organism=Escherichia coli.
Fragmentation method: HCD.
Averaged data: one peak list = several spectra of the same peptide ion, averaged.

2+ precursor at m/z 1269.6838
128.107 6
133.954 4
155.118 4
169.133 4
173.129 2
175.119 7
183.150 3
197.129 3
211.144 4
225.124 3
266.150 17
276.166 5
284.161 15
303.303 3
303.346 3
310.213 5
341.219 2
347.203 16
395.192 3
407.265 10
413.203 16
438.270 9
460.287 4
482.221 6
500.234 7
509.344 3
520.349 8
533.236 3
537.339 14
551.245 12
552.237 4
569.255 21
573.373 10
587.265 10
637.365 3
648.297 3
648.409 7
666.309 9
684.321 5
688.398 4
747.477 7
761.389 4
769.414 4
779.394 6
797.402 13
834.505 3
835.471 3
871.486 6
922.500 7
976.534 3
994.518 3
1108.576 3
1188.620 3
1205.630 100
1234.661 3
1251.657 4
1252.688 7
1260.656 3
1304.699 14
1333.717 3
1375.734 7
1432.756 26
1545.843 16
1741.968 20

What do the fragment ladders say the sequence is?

Precursor m/z 1269.6838 at 2+ works out to 2537.353 Da neutral mass.

y-ion ladder, read starting at the C-terminus, from H2O plus a proton (19.018):
y1 175.119: +156.101 = R
y2 276.166: +101.047 = T
y3 347.203: +71.037 = A
y4 460.287: +113.084 = L/I
y5 573.373: +113.086 = L/I
y6 688.398: +115.025 = D
y7 835.471: +147.073 = F
y8 922.500: +87.029 = S
y9 1108.576: +186.076 = W
y10 1205.630: +97.054 = P
y11 1304.699: +99.069 = V
y12 1375.734: +71.035 = A
y13 1432.756: +57.022 = G
y14 1545.843: +113.087 = L/I
y16 1741.968: +196.125 = possibly P + V (order not shown)
What is left from the last y ion to MH+: 796.39 = an unresolved gap

b ions: N-terminus first, starting mass one proton (1.007):
b 284.161: +283.154 = an unresolved gap
b 413.203: +129.042 = E
b 500.234: +87.031 = S
b 587.265: +87.031 = S
b 684.321: +97.056 = P
b 797.402: +113.081 = L/I
b 1234.661: +437.259 = an unresolved gap

Sequence with mass gaps: [gap 283.154]ESSPL[gap 196.125]LGAVPWSFDLLATR. I and L are not distinguished.

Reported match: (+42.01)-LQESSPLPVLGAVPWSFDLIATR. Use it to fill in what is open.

283.154: (+42.01)-LQ, 283.153 by calculation
196.125: PV, 196.121 by calculation
Total: 2537.353 Da calculated, 2537.353 Da from the precursor.

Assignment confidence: secure
Identified fragments:
1205.63,y10
1432.76,y13
569.26,b5-H2O
1741.97,y16
266.15,b2-H2O
347.20,y3
1545.84,y14
413.20,b3
284.16,b2
537.34,PVLGAV internal
1304.70,y11
797.40,b7
587.27,b5
573.37,y5
407.27,PLPV internal
666.31,b6-H2O
438.27,PVLGA internal
520.35,PLPVL internal
175.12,y1
1375.73,y12
500.23,b4
922.50,y8
482.22,b4-H2O
871.49,y16++
128.11,a1
779.39,b7-H2O
684.32,b6
310.21,LPV internal
276.17,y2
769.41,a7
460.29,y4
211.14,PL internal
688.40,y6
169.13,PV-CO internal
197.13,PV internal
395.19,b3-H2O
183.15,PL-CO internal
835.47,y7
1234.66,b12
1108.58,y9
341.22,VLGA internal